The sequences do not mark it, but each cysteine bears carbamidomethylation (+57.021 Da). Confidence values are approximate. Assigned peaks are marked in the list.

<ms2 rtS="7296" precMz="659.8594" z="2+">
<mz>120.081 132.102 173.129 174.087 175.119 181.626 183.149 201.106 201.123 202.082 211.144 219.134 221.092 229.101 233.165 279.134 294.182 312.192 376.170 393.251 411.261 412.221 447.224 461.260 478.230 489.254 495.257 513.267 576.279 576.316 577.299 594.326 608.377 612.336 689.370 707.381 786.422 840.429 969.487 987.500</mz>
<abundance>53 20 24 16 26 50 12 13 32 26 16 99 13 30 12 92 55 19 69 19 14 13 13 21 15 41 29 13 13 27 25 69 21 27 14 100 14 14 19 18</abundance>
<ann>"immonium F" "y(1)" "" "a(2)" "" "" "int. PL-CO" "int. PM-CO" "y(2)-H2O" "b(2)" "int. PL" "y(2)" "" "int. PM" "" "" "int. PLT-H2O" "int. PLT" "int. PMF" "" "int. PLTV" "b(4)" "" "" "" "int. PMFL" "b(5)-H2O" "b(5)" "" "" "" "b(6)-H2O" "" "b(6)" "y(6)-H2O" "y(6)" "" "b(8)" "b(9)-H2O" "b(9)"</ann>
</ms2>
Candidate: NSPLTVPMFLSL
Match confidence: 99%
Mods: none
Elemental formula: C61H99N13O17S
Calculated mass: 1317.7003 Da
Precursor mass error: +3.0 ppm
Matched intensity: 68%
Cleavages seen: 8 of 11
Termini: one end was not made by the enzyme
Residues the ladder does not order: N1-S2, P3-L4, P7-M8

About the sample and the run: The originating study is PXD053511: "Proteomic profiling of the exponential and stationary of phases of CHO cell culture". Taxonomy: Cricetulus griseus. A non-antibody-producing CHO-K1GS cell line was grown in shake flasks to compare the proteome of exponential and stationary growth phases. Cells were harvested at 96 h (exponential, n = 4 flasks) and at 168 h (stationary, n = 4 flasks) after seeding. Experimental condition: strain: CHO-K1GS (non-antibody producing); material: cell pellet; medium: CD FortiCHO with 4 mM L-glutamine; treatment: cycloheximide before harvest; dose: 100 µg/ml for 5 min; time: 96 h (exponential phase). The protease here was trypsin. Measured on Orbitrap Eclipse (HCD).